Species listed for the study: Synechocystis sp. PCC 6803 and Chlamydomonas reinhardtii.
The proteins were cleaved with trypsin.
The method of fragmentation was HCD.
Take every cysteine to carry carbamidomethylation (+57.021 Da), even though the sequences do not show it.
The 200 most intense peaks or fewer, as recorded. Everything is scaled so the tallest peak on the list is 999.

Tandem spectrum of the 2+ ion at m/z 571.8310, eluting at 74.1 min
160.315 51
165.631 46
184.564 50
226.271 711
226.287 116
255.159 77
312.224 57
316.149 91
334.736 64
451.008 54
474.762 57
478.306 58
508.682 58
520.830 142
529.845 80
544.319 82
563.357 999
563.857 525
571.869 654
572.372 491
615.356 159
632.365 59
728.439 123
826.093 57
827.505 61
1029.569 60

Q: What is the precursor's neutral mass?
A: 1141.647 Da, i.e. (m/z − 1.00728) × 2.

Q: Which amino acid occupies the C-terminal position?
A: It is arginine (R).

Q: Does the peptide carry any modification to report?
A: No, none to report.

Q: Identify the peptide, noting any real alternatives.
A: LSDVLAGLQAR
Match probability: 0.99

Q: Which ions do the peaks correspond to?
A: y5 544.319, y6 615.356, y7 728.439, y8 827.505, y10 1029.569, b3 316.149